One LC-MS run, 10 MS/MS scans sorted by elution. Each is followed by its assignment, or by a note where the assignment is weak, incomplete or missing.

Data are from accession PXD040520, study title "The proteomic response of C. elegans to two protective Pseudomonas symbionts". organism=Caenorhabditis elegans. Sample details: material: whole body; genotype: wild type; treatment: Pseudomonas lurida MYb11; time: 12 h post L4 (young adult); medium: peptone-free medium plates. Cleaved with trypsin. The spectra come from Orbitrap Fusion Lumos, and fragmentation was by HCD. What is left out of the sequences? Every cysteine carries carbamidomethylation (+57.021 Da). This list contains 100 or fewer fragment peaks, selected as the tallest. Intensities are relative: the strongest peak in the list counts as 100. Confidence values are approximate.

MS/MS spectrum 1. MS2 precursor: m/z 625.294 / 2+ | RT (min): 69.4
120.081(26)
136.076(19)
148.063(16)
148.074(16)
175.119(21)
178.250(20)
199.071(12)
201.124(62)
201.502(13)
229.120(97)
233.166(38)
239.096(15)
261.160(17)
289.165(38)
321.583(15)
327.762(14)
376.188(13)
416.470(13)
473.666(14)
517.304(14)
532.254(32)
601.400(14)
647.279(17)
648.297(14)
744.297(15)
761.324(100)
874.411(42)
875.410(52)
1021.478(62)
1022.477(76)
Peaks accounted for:
  120.081 imm(F)
  175.119 y1
  201.124 a2
  229.120 b2
  233.166 internal-FI-CO
  261.160 internal-FI
  289.165 y2
  376.188 b3
  532.254 y4
  647.279 y5
  744.297 y6-NH3
  761.324 y6
  874.411 y7
  1021.478 y8
  1022.477 y8 isotope
Plausible peptides:
- VEFINDQN[Deamidated]NR | probable

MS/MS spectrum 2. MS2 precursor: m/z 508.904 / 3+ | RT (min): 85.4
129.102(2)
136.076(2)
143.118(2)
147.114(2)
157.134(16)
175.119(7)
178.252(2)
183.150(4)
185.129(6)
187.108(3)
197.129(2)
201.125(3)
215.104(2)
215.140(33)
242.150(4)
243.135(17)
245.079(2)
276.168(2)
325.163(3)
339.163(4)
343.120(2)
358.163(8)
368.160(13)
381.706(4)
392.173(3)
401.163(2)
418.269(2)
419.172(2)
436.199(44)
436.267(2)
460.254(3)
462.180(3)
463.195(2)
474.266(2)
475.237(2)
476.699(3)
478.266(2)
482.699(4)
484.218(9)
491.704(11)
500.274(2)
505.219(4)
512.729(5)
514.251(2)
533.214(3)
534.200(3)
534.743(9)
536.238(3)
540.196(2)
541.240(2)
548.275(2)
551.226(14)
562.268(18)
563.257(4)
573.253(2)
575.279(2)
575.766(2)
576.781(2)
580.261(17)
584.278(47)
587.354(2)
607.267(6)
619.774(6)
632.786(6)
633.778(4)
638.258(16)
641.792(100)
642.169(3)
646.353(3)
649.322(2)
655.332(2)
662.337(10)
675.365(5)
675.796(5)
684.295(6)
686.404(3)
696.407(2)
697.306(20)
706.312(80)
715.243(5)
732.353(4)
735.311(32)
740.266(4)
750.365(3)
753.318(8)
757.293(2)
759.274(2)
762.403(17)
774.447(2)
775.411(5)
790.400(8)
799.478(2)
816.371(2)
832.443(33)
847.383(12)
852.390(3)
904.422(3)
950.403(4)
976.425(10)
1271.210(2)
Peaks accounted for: no assignments
Plausible peptides: unassigned

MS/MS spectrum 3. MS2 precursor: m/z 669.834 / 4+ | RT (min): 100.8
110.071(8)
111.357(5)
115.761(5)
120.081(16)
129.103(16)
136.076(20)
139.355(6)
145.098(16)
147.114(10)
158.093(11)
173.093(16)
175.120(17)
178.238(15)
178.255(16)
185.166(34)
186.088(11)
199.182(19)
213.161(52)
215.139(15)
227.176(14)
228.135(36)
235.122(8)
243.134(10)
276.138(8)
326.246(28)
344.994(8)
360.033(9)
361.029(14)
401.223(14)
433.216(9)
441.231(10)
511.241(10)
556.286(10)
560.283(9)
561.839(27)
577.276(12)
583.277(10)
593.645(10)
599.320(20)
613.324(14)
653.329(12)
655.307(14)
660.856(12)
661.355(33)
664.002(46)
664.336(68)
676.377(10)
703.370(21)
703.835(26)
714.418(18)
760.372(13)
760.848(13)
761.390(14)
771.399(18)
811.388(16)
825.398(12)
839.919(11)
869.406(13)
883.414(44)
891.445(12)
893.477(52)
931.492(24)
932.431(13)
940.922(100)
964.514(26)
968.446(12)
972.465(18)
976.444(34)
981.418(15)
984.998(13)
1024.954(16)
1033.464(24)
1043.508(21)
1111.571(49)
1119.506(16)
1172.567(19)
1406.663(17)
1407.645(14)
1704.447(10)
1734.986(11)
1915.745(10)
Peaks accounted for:
  110.071 imm(H)
  120.081 imm(F)
  158.093 y1-NH3
  175.120 y1
  185.166 a2
  213.161 b2
  326.246 b3
  655.307 y11 2+
  703.835 y12 2+
  760.848 y13 2+
  811.388 y14 2+
  825.398 y7
  883.414 y16 2+
  940.922 y17 2+
  972.465 y8
  976.444 y18 2+
  1024.954 y19-NH3 2+
  1033.464 y19 2+
  1043.508 y9
  1119.506 y21 2+
  1406.663 y12
Plausible peptides:
- LVLLTANAN[Deamidated]GSTNPHEAFANQAEHR | confident

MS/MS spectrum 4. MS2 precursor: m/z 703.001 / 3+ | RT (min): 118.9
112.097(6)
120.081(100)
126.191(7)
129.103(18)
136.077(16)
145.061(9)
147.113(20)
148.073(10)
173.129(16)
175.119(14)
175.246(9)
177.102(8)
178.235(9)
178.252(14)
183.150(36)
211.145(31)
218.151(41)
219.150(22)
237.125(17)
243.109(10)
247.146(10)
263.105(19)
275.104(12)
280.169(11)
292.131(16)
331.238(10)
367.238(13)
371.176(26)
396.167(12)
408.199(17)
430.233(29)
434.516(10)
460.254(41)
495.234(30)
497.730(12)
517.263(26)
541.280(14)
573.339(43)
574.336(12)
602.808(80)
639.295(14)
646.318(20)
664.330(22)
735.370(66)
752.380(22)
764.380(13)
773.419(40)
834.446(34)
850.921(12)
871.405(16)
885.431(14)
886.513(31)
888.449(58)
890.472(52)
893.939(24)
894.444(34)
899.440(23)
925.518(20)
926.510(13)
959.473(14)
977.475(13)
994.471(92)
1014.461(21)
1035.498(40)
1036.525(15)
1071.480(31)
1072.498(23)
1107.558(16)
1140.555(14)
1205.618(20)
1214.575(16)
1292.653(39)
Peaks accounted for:
  120.081 imm(F)
  129.103 y1-H2O
  145.061 a2
  147.113 y1
  218.151 y2
  292.131 a3
  460.254 y4
  573.339 y5
  664.330 y20 3+
  773.419 y7
  871.405 y8-NH3
  885.431 y18-NH3 2+
  888.449 y8
  893.939 y18 2+
  894.444 y18 2+ isotope
  1035.498 y9
  1071.480 b12
  1205.618 y11
  1292.653 y12
Plausible peptides:
- N[Deamidated]GFSGGGHVSGLFDAEINQAK isolated at M+1 | probable

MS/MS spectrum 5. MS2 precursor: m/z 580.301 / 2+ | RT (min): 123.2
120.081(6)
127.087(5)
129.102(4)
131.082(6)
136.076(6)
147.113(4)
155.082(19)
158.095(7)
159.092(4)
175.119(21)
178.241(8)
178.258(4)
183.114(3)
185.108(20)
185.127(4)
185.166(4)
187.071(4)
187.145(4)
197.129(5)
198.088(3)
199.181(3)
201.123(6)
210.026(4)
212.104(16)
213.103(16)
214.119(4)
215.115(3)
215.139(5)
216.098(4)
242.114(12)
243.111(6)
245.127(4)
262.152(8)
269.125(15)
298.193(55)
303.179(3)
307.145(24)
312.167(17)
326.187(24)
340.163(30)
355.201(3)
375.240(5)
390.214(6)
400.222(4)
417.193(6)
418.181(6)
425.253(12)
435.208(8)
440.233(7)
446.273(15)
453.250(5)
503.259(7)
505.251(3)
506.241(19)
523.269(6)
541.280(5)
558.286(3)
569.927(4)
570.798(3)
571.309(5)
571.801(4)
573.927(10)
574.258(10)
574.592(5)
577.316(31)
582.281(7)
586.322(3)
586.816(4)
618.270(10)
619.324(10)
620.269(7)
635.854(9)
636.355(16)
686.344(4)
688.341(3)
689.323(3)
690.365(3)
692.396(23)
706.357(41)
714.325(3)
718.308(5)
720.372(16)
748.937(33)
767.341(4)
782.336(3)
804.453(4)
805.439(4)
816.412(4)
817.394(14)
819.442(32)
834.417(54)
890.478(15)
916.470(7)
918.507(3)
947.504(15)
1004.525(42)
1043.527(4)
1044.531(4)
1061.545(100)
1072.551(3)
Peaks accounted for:
  129.102 y1-H2O
  147.113 y1
  159.092 imm(W)
  298.193 a2
  307.145 y2
  326.187 b2
  400.222 internal-NTLA
  417.193 y3-H2O
  418.181 y3-NH3
  435.208 y3
  440.233 b3
  506.241 y4
  523.269 b4-H2O
  541.280 b4
  619.324 y5
  636.355 b5-H2O
  720.372 y6
  816.412 y7-H2O
  817.394 y7-NH3
  834.417 y7
Plausible peptides:
- [Delta:H(2)C(2)]-LWNTLAQCK | probable

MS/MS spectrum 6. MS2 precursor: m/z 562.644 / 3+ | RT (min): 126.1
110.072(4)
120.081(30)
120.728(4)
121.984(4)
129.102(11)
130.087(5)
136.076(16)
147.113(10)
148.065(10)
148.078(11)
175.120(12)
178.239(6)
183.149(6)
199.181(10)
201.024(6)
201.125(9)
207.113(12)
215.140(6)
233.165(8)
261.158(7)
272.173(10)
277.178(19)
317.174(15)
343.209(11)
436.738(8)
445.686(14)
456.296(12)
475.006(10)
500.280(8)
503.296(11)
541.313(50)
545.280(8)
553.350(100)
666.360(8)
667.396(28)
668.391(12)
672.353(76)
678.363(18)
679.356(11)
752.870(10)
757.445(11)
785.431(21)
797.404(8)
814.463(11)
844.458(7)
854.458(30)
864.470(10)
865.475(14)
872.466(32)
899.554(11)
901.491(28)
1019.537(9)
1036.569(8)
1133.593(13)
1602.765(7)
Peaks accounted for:
  120.081 imm(F)
  175.120 y1
  201.125 internal-IS
  272.173 y2
  277.178 y5 2+
  343.209 y3
  436.738 b8 2+
  456.296 y4
  541.313 b5
  553.350 y5
  667.396 y6
  672.353 b6
  757.445 a7
  785.431 b7
  814.463 y7
  854.458 b8-H2O
  872.466 b8
  901.491 y8
  1019.537 b9
  1133.593 b10
Plausible peptides:
- RAVVN[Deamidated]MISFNPIAPR | probable

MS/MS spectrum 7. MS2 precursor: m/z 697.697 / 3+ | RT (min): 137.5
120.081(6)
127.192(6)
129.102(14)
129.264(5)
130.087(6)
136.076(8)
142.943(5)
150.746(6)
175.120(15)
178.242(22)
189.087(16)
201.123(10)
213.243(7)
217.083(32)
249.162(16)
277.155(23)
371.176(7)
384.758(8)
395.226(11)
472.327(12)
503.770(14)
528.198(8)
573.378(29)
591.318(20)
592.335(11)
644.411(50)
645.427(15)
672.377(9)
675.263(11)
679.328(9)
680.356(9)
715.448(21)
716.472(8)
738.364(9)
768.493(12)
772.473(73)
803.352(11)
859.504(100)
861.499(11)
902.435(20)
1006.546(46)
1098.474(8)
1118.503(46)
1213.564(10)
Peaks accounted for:
  120.081 imm(F)
  175.120 y1
  189.087 a2
  201.123 internal-LS
  217.083 b2
  472.327 y4
  528.198 internal-PGEED
  573.378 y5
  591.318 b5
  644.411 y6
  679.328 b13-H2O 2+
  715.448 y7
  772.473 y8
  859.504 y9
  1118.503 b10
Plausible peptides:
- SEVKFPGEEDLSGAATALLR isolated at M+1 | confident

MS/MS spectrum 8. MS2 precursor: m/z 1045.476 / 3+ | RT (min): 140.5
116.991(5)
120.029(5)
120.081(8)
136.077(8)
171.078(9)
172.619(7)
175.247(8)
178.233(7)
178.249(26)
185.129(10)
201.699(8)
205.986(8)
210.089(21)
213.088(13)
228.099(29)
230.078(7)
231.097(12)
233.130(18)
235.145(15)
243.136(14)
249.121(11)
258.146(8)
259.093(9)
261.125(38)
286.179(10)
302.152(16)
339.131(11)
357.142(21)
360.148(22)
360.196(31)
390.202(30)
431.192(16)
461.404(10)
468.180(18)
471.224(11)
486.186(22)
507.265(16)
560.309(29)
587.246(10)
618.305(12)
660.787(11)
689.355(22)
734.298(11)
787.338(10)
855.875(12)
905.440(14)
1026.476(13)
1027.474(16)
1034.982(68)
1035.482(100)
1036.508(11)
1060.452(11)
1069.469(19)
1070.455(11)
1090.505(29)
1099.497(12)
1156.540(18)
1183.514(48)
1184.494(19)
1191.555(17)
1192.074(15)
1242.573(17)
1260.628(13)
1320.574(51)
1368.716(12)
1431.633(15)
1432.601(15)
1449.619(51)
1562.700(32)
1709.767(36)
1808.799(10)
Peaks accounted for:
  120.081 imm(F)
  136.077 imm(Y)
  185.129 internal-AI
  228.099 b3-H2O
  233.130 internal-PY-CO
  243.136 internal-IE
  258.146 y2-H2O
  259.093 internal-EE
  261.125 internal-PY
  286.179 internal-TAI
  357.142 b4-H2O
  360.196 internal-PYV
  390.202 y3
  486.186 b5-H2O
  507.265 internal-PYVF
  560.309 y5
  660.787 y11 2+
  689.355 y6
  734.298 b7-H2O
  1026.476 y17-NH3 2+
  1034.982 y17 2+
  1035.482 y17 2+ isotope
  1069.469 y9
  1090.505 y18-H2O 2+
  1099.497 y18 2+
  1183.514 y10
  1191.555 y20 2+
  1320.574 y11
  1432.601 y12-NH3
  1449.619 y12
  1562.700 y13
  1709.767 y14
Plausible peptides:
- GSTEEFTAIEPYVFIEHNCGYEGLNEK isolated at M+1 | confident

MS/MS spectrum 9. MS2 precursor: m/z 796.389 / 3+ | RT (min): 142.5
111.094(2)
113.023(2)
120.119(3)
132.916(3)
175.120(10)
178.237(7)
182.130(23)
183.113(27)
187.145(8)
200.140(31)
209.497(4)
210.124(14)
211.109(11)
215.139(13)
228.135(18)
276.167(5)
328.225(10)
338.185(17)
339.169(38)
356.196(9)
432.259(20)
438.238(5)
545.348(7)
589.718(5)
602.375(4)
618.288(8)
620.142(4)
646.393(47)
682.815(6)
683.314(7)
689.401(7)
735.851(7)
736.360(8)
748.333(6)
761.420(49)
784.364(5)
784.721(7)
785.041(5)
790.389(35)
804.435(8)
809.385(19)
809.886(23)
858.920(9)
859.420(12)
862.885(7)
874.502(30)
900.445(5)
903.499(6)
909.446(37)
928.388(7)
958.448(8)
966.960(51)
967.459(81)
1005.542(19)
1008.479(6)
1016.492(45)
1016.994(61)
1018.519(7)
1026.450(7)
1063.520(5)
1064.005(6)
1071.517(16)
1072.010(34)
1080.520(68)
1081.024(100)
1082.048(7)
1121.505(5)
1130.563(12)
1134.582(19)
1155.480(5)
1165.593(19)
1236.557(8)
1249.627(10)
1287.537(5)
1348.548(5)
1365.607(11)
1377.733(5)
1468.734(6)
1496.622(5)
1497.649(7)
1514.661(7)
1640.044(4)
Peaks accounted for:
  175.120 y1
  187.145 internal-TI-CO
  200.140 a2
  210.124 b2-H2O
  211.109 b2-NH3
  215.139 internal-TI
  228.135 b2
  276.167 y2
  338.185 b3-H2O
  339.169 b3-NH3
  356.196 b3
  432.259 y4
  438.238 b4-NH3
  545.348 y5
  646.393 y6
  735.851 y13 2+
  736.360 y13 2+ isotope
  761.420 y7
  790.389 prec-H2O 3+
  809.385 y14 2+
  809.886 y14 2+ isotope
  858.920 y15 2+
  859.420 y15 2+ isotope
  874.502 y8
  900.445 b8-NH3
  909.446 y16 2+
  958.448 y17-NH3 2+
  966.960 y17 2+
  967.459 y17 2+ isotope
  1005.542 y9
  1016.492 y18 2+
  1016.994 y18 2+ isotope
  1071.517 y19-H2O 2+
  1072.010 y19-NH3 2+
  1080.520 y19 2+
  1081.024 y19 2+ isotope
  1134.582 y10
  1236.557 b11-NH3
  1365.607 b12-NH3
Plausible peptides:
- QVQVDTVFAQDEMIDTIGVTR, carrying a sodium ion in place of a proton (+21.982 Da) at an undetermined site | probable

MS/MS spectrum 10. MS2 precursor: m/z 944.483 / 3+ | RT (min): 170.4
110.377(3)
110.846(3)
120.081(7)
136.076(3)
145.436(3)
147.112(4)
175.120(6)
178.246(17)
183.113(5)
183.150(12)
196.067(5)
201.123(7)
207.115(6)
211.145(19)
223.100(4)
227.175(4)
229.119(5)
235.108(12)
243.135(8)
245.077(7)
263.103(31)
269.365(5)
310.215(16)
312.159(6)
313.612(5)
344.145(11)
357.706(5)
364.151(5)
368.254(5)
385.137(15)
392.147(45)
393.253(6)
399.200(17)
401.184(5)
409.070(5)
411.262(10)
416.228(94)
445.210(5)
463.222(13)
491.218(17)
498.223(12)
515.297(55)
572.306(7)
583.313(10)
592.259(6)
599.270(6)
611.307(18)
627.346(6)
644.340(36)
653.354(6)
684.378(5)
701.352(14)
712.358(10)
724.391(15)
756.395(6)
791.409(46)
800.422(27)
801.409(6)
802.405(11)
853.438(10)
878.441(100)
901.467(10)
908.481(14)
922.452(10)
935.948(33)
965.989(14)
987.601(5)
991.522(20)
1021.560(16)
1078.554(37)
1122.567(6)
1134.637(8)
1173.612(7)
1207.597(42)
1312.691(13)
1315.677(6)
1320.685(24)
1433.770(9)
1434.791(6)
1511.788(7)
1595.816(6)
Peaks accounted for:
  120.081 imm(F)
  175.120 y1
  183.113 internal-VT-H2O
  183.150 internal-PL-CO
  201.123 internal-VT
  211.145 internal-PL
  227.175 internal-IL
  229.119 internal-EV
  235.108 a2
  243.135 internal-IE
  245.077 internal-DE
  263.103 b2
  310.215 internal-VPL
  344.145 internal-DEV
  364.151 a3
  385.137 internal-PN[Deamidated]GD
  392.147 b3
  399.200 y4-NH3
  411.262 internal-PLVT
  416.228 y4
  463.222 a4
  491.218 b4
  498.223 internal-PN[Deamidated]GDI
  515.297 y5
  611.307 internal-PN[Deamidated]GDIL
  644.340 y6
  701.352 b6
  791.409 y7
  800.422 b7
  878.441 y8
  901.467 b8
  965.989 y18 2+
  991.522 y9
  1078.554 y10
  1207.597 y11
  1320.685 y12
  1433.770 y13
  1511.788 b14
Plausible peptides:
- FDEVPLVTPN[Deamidated]GDILIESLSFEVPSGR | probable